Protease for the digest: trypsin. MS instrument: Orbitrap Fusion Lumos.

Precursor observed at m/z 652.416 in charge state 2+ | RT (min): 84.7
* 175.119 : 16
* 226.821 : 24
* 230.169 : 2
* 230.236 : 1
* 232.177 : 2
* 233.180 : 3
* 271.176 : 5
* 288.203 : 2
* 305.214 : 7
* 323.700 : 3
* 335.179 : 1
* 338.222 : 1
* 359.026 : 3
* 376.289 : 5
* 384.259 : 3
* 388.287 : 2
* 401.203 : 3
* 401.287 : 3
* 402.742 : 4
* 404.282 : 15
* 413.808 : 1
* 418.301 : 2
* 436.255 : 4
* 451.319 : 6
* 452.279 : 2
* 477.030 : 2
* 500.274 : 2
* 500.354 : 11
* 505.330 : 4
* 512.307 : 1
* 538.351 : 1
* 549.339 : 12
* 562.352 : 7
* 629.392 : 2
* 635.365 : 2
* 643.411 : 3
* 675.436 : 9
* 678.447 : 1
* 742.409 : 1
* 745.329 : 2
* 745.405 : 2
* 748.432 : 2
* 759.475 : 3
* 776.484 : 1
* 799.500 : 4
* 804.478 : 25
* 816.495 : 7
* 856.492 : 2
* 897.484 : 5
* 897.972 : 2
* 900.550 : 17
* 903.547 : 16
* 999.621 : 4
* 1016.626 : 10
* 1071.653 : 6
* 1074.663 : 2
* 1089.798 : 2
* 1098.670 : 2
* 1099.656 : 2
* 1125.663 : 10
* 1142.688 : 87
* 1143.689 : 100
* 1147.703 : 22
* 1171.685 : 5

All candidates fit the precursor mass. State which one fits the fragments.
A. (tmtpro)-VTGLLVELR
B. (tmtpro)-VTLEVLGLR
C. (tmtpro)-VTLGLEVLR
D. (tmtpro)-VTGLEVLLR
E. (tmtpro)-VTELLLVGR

Choose D, (tmtpro)-VTGLEVLLR.

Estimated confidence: 99%
Peak annotations:
y1 175.119
y2-NH3 271.176
y2 288.203
whole tag 305.214
a1 376.289
y3-NH3 384.259
internal TGLE 401.203
y3 401.287
b1 404.282
y4 500.354
b2 505.330
b3 562.352
y5 629.392
parent-H2O 2+ 643.411
b4 675.436
a5 776.484
y7 799.500
b5 804.478
y8 900.550
b6 903.547
b7 1016.626